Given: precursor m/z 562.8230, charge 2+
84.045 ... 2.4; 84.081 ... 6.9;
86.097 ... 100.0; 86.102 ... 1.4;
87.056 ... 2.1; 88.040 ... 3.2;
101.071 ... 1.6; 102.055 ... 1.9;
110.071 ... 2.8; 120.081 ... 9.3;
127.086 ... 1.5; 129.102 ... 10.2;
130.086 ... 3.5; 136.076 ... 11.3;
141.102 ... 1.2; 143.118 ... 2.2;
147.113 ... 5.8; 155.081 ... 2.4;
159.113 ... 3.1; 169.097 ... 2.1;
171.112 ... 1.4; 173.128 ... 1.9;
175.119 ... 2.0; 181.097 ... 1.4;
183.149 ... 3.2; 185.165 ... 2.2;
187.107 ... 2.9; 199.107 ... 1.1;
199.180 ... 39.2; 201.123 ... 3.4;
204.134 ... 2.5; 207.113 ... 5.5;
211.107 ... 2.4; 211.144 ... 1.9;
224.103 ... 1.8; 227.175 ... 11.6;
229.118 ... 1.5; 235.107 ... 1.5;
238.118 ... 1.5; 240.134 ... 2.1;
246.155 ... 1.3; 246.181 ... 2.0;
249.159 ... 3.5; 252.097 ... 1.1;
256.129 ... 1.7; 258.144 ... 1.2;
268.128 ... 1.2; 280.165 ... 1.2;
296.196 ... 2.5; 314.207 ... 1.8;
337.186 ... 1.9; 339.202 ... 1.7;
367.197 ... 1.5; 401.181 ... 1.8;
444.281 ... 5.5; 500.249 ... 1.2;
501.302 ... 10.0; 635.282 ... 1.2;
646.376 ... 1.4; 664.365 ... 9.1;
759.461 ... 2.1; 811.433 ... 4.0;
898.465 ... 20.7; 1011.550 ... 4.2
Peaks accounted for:
147.113  y1+ +K
246.181  y2+ +V
444.281  y4+ +PT
501.302  y5+ +G
664.365  y6+ +Y
811.433  y7+ +F
898.465  y8+ +S
1011.550  y9+ +L
227.175  b2+ +IL
314.207  b3+ +S
129.102  y1-H2O+
130.086  y1-NH3+
296.196  b3-H2O+
199.180  a2+
127.086  internal-GP-CO
155.081  internal-GP
171.112  internal-PT-CO
173.128  internal-LS-CO
181.097  internal-PT-H2O
199.107  internal-PT
201.123  internal-LS
207.113  internal-SF-CO
235.107  internal-SF
238.118  internal-GPT-H2O
256.129  internal-GPT
84.081  imm K-NH3
86.097  imm L/I
120.081  imm F
136.076  imm Y
Candidate: ILSFYGPTVK (0.99)
Error: +3.3 ppm | Backbone bonds with an ion: 8 of 9 | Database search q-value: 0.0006 | Taxon: Coprothermobacter proteolyticus | Precursor neutral mass: 1123.631 Da

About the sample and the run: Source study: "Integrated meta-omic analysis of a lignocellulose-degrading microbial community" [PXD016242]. Cleaved with trypsin. The mass spectrometer used was Q Exactive, with HCD as the fragmentation method.